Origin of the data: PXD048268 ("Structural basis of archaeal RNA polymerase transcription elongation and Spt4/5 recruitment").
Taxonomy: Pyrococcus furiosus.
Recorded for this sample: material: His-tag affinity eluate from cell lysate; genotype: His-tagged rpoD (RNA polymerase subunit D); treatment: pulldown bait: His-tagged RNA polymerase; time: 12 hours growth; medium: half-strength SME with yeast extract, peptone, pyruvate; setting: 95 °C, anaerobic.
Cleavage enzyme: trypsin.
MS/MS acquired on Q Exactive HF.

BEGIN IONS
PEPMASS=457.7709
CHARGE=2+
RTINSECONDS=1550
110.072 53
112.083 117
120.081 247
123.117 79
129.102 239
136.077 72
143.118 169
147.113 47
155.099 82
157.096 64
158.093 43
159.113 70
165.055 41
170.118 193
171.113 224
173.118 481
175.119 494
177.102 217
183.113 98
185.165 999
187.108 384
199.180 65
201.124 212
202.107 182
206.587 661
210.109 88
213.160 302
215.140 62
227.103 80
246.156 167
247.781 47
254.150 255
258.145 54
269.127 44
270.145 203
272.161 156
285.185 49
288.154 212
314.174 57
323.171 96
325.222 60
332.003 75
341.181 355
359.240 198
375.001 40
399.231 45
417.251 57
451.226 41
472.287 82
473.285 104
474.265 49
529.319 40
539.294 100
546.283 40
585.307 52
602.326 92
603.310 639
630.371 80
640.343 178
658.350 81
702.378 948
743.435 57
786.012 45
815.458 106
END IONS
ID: VIVGELER [firm]
PTMs: none | Error: +4.3 ppm | Matched intensity: 33% | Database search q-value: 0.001 | Observed mass: 913.527 Da | Residues the ladder does not order: L6-E7
Peak labels:
y1	175.119
y3	417.251
y4	546.283
y5	603.310
y6	702.378
y7	815.458
b2	213.160
y1-NH3	158.093
y3-H2O	399.231
a2	185.165